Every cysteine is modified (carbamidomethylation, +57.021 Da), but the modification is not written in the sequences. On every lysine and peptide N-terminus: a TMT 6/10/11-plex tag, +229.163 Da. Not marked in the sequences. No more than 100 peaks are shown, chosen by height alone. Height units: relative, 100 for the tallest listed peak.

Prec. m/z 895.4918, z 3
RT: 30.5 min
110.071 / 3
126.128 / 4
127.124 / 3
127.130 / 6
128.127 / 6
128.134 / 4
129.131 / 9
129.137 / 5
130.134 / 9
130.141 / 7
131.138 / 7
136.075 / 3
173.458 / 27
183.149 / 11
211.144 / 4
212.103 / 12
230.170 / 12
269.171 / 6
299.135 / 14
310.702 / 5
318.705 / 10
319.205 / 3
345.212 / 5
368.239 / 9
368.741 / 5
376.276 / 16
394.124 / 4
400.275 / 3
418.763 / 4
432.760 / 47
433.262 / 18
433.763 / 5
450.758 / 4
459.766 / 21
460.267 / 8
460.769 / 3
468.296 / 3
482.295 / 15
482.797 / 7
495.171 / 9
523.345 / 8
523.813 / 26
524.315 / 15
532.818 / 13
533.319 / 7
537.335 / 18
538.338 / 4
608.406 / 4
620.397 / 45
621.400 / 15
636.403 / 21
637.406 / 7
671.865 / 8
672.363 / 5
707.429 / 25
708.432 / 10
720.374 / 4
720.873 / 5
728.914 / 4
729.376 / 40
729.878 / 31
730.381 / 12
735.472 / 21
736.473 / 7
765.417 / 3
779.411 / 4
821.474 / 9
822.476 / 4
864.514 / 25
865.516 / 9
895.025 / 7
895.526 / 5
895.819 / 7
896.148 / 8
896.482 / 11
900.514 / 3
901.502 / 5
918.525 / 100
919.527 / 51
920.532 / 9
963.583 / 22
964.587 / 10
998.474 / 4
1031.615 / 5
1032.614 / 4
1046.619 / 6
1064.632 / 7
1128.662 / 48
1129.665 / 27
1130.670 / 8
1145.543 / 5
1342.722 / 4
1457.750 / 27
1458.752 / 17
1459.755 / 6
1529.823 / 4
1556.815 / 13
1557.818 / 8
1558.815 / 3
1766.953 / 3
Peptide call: GLHVVEVTYDDVPIPNSPFK, almost certain
Precursor error: -3.4 ppm; Matched intensity: 92%; Bond coverage: 17 of 19; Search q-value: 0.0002; Protein match: Filamin-B (FLNB, O75369); Location: 1300-1319; Taxon: Homo sapiens; Residues whose order the peaks leave open: G1-L2, Y9-D10
Peak labels: y1 at 376.276; y2 at 523.345; y3 at 620.397; y3++ at 310.702; y4 at 707.429; y5 at 821.474; y6 at 918.525; y6++ at 459.766; y7 at 1031.615; y8 at 1128.662; b2 at 400.275; b3 at 537.335; b3++ at 269.171; b4 at 636.403; b4++ at 318.705; b5 at 735.472; b5++ at 368.239; b6 at 864.514; b6++ at 432.760; b7 at 963.583; b7++ at 482.295; b8 at 1064.632; b8++ at 532.818; b10 at 1342.722; b10++ at 671.865; b11 at 1457.750; b11++ at 729.376; b12 at 1556.815; b14 at 1766.953; y4-H2O++ at 345.212; y6-H2O at 900.514; y6-NH3 at 901.502; y6-H2O++ at 450.758; b8-H2O at 1046.619; b8-H2O++ at 523.813; b11-H2O++ at 720.374; a4 at 608.406; int. PI-CO at 183.149; int. PI at 211.144; int. PN at 212.103; int. PNS at 299.135; int. YDD at 394.124; int. TYDD at 495.171; immonium H at 110.071; immonium Y at 136.075; intact tag at 230.170; reporter at 126.128; reporter at 127.124; reporter at 127.130; reporter at 128.127; reporter at 128.134; reporter at 129.131; reporter at 129.137; reporter at 130.134; reporter at 130.141; reporter at 131.138; b4++ isotope at 319.205; b5++ isotope at 368.741; b6++ isotope at 433.262; b6++ 2nd isotope at 433.763; y6++ isotope at 460.267; y6++ 2nd isotope at 460.769; b7++ isotope at 482.797; b8-H2O++ isotope at 524.315; b8++ isotope at 533.319; b3 isotope at 538.338; y3 isotope at 621.400; b4 isotope at 637.406; b10++ isotope at 672.363; y4 isotope at 708.432; b11-H2O++ isotope at 720.873; b11++ isotope at 729.878; b11++ 2nd isotope at 730.381; b5 isotope at 736.473; y5 isotope at 822.476; b6 isotope at 865.516; y6 isotope at 919.527; y6 2nd isotope at 920.532; b7 isotope at 964.587; y7 isotope at 1032.614; y8 isotope at 1129.665; y8 2nd isotope at 1130.670; b11 isotope at 1458.752; b11 2nd isotope at 1459.755; b12 isotope at 1557.818; b12 2nd isotope at 1558.815

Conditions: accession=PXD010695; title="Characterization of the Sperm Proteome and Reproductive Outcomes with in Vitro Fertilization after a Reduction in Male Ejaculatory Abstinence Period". The sample originates from Homo sapiens. Digestion of the proteins employed trypsin. Instrument and fragmentation method: Orbitrap Fusion, HCD.